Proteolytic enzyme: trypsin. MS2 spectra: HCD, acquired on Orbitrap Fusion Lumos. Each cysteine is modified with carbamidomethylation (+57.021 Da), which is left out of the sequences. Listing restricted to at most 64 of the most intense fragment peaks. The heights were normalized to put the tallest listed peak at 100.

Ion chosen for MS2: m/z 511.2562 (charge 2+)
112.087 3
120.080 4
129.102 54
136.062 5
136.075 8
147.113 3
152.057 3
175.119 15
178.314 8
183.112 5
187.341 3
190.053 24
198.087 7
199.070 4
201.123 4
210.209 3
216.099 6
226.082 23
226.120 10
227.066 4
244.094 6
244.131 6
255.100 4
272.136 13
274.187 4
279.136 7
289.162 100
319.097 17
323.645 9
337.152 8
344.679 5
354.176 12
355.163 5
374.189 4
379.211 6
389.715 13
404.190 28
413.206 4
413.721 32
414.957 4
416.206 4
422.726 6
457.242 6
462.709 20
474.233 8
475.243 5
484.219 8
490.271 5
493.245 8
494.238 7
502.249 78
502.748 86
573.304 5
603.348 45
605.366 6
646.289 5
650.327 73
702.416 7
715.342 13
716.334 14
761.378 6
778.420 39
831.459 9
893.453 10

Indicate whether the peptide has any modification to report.
No.

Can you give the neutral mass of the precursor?
1020.498 Da. Working: subtract the proton mass 1.00728 from the m/z, then multiply by 2.

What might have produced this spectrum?
QDKFVDNR
Estimated confidence: almost certain

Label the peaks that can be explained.
imm(R-NH3) 112.087, imm(F) 120.080, y1 175.119, a2 216.099, b2-H2O 226.082, b2-NH3 227.066, b2 244.094, int DK 244.131, y2-NH3 272.136, y2 289.162, b3-H2O 354.176, b3-NH3 355.163, y6++ 389.715, y3 404.190, precursor-H2O++ 502.249, precursor-NH3++ 502.748, y5 650.327, b6-H2O 715.342, b6-NH3 716.334, y6 778.420, y7 893.453

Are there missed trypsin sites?
1, namely after K3.

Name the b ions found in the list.
b2.